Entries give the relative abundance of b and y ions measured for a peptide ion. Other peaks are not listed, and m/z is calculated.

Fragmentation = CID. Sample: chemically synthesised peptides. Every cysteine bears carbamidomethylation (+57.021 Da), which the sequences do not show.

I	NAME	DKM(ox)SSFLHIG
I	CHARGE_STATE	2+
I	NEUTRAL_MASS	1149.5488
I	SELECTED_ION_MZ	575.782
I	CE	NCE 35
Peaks
962.440 ... 230 [b8+], 907.434 ... 360 [y8+], 825.381 ... 260 [b7+],
760.399 ... 300 [y7+], 712.297 ... 70 [b6+], 673.367 ... 90 [y6+],
586.335 ... 60 [y5+], 565.229 ... 50 [b5+], 538.266 ... 819 [b9++],
518.268 ... 340 [y9++], 481.724 ... 999 [b8++], 478.197 ... 60 [b4+],
454.221 ... 50 [y8++], 439.266 ... 80 [y4+], 413.194 ... 50 [b7++],
391.165 ... 60 [b3+], 326.182 ... 140 [y3+], 244.129 ... 130 [b2+],
189.123 ... 50 [y2+]
$$$$

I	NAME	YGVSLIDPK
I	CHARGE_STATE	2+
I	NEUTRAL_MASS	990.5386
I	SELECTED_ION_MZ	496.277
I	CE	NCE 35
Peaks
828.483 ... 140 [y8+], 771.461 ... 260 [y7+], 748.388 ... 999 [b7+],
672.393 ... 989 [y6+], 633.361 ... 140 [b6+], 585.361 ... 210 [y5+],
520.277 ... 140 [b5+], 472.277 ... 370 [y4+], 407.193 ... 70 [b4+],
386.234 ... 60 [y7++], 359.193 ... 220 [y3+], 320.160 ... 220 [b3+],
244.166 ... 879 [y2+], 221.092 ... 320 [b2+], 147.113 ... 20 [y1+]
$$$$

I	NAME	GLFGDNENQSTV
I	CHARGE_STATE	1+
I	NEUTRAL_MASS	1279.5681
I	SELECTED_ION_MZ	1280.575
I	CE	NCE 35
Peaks
1223.554 ... 23 [y11+], 1163.496 ... 556 [b11+], 1110.470 ... 999 [y10+],
1062.449 ... 420 [b10+], 975.417 ... 760 [b9+], 963.401 ... 204 [y9+],
906.380 ... 45 [y8+], 847.358 ... 193 [b8+], 791.353 ... 148 [y7+],
733.315 ... 204 [b7+], 677.310 ... 125 [y6+], 604.273 ... 68 [b6+],
548.267 ... 68 [y5+], 490.230 ... 34 [b5+], 434.225 ... 57 [y4+]
$$$$

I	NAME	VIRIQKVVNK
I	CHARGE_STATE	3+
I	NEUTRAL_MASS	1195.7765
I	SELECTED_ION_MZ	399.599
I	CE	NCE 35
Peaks
837.567 ... 31 [b7+], 738.498 ... 134 [b6+], 715.446 ... 21 [y6+],
610.404 ... 412 [b5+], 587.388 ... 216 [y5+], 549.361 ... 937 [y9++],
525.843 ... 525 [b9++], 492.819 ... 999 [y8++], 482.345 ... 124 [b4+],
468.821 ... 216 [b8++], 459.293 ... 741 [y4+], 419.287 ... 360 [b7++],
414.769 ... 31 [y7++], 369.261 ... 288 [b3+], 360.224 ... 505 [y3+],
358.227 ... 10 [y6++], 305.705 ... 62 [b5++], 294.197 ... 93 [y5++],
261.156 ... 175 [y2+], 241.676 ... 51 [b4++], 230.150 ... 93 [y4++],
213.160 ... 155 [b2+], 185.134 ... 515 [b3++], 180.616 ... 21 [y3++],
147.113 ... 155 [y1+]
$$$$

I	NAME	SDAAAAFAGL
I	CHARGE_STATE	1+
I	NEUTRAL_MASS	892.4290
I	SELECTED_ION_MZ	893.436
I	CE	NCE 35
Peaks
806.404 ... 20 [y9+], 762.342 ... 549 [b9+], 705.320 ... 999 [b8+],
691.377 ... 70 [y8+], 634.283 ... 480 [b7+], 620.340 ... 40 [y7+],
549.303 ... 70 [y6+], 487.215 ... 120 [b6+], 478.266 ... 60 [y5+],
416.178 ... 30 [b5+], 407.229 ... 20 [y4+]
$$$$

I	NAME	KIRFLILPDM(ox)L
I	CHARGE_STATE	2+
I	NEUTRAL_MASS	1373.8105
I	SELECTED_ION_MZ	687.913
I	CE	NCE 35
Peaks
1246.723 ... 20 [y10+], 1133.639 ... 20 [y9+], 1096.688 ... 130 [b9+],
981.661 ... 20 [b8+], 977.538 ... 10 [y8+], 884.608 ... 999 [b7+],
771.524 ... 350 [b6+], 717.385 ... 10 [y6+], 658.440 ... 60 [b5+],
622.365 ... 200 [b10++], 604.301 ... 280 [y5+], 548.847 ... 90 [b9++],
545.356 ... 10 [b4+], 491.217 ... 579 [y4+], 442.808 ... 20 [b7++],
398.287 ... 20 [b3+], 394.164 ... 20 [y3+], 279.137 ... 80 [y2+]
$$$$

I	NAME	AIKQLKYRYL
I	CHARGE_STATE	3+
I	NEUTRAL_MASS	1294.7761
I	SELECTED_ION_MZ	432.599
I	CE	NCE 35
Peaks
983.567 ... 10 [y7+], 855.509 ... 20 [y6+], 742.425 ... 30 [y5+],
614.330 ... 230 [y4+], 612.877 ... 200 [y9++], 582.848 ... 20 [b9++],
556.335 ... 999 [y8++], 554.366 ... 50 [b5+], 501.316 ... 20 [b8++],
492.287 ... 100 [y7++], 451.266 ... 30 [y3+], 441.282 ... 20 [b4+],
423.266 ... 140 [b7++], 371.716 ... 70 [y5++], 341.734 ... 20 [b6++],
313.223 ... 20 [b3+], 185.128 ... 50 [b2+], 157.115 ... 150 [b3++]
$$$$

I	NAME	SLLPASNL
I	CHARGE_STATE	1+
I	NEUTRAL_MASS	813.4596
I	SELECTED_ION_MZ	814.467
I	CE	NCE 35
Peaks
683.372 ... 60 [b7+], 614.351 ... 170 [y6+], 569.329 ... 70 [b6+],
501.267 ... 999 [y5+], 482.297 ... 20 [b5+], 333.177 ... 20 [y3+]
$$$$

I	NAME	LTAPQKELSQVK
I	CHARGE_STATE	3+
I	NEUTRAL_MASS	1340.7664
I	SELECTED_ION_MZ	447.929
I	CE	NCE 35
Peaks
703.398 ... 10 [y6+], 614.848 ... 340 [y11++], 574.356 ... 20 [y5+],
564.325 ... 999 [y10++], 528.806 ... 270 [y9++], 461.272 ... 50 [y4+],
441.258 ... 10 [b8++], 384.716 ... 20 [b7++], 215.139 ... 90 [b2+]
$$$$

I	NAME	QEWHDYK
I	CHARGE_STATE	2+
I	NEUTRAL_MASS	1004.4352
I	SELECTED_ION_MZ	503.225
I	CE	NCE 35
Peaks
877.384 ... 13 [y6+], 859.337 ... 38 [b6+], 748.341 ... 114 [y5+],
696.274 ... 430 [b5+], 562.262 ... 38 [y4+], 444.188 ... 25 [b3+],
439.196 ... 25 [y6++], 430.172 ... 25 [b6++], 425.203 ... 63 [y3+],
374.674 ... 38 [y5++], 310.176 ... 999 [y2+], 258.108 ... 25 [b2+],
147.113 ... 13 [y1+]
$$$$

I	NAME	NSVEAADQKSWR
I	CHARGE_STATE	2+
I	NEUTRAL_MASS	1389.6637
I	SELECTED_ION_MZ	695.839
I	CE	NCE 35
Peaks
1216.559 ... 40 [b11+], 1189.596 ... 100 [y10+], 1090.528 ... 749 [y9+],
1030.480 ... 70 [b10+], 961.485 ... 859 [y8+], 943.448 ... 80 [b9+],
890.448 ... 709 [y7+], 819.411 ... 579 [y6+], 815.353 ... 50 [b8+],
704.384 ... 789 [y5+], 687.294 ... 999 [b7+], 638.818 ... 310 [y11++],
595.302 ... 619 [y10++], 576.325 ... 230 [y4+], 572.267 ... 70 [b6+],
545.767 ... 230 [y9++], 515.744 ... 10 [b10++], 501.230 ... 60 [b5+],
481.246 ... 180 [y8++], 472.228 ... 10 [b9++], 448.230 ... 490 [y3+],
445.728 ... 30 [y7++], 430.193 ... 120 [b4+], 410.209 ... 20 [y6++],
361.198 ... 120 [y2+], 301.151 ... 220 [b3+], 202.082 ... 30 [b2+]
$$$$